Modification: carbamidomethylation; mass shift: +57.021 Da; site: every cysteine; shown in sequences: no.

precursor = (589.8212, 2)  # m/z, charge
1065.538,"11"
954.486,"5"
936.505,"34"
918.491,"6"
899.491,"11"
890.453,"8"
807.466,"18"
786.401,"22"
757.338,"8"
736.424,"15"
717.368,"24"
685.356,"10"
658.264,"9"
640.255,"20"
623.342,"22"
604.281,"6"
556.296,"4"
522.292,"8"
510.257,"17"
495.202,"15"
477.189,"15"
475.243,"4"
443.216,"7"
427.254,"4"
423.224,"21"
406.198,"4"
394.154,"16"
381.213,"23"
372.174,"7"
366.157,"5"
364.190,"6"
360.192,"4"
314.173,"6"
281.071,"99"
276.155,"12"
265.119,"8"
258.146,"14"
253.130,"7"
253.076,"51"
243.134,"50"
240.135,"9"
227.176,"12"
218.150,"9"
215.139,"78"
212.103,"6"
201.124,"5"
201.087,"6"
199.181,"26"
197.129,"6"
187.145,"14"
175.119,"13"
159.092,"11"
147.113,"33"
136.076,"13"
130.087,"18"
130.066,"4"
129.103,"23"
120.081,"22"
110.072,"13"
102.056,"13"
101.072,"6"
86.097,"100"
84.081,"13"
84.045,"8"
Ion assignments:
147.11,y1 +K
218.15,y2 +A
381.21,y3 +Y
510.26,y4 +E
623.34,y5 +L
736.42,y6 +L
807.47,y7 +A
936.51,y8 +E
1065.54,y9 +E
243.13,b2 +LE
372.17,b3 +E
443.22,b4 +A
556.30,b5 +L
129.10,y1-H2O
130.09,y1-NH3
201.12,y2-NH3
364.19,y3-NH3
918.49,y8-H2O
215.14,a2
199.18,internal LL-CO
201.09,internal EA
227.18,internal LL
314.17,internal EAL
406.20,internal LEY
427.25,internal EALL
84.05,E-H2O immonium
84.08,K-NH3 immonium
86.10,L/I immonium
102.06,E immonium
136.08,Y immonium
Peptide call: LEEALLEYAK
Assignment confidence: 0.99
Other candidates: none
Molecular formula: C54H87N11O18; Error: +4.1 ppm; Explained intensity: 54%; Backbone bonds with an ion: 9 of 9; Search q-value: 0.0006; Precursor neutral mass: 1177.628 Da; Order not shown by the fragments: none

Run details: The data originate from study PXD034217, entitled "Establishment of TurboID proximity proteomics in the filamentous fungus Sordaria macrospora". The material is from Sordaria macrospora. Enzymatic digestion was performed using trypsin. Recorded on Q Exactive HF. Peaks come from MaxQuant's processed lists, in which most multiply charged fragments are given as 1+.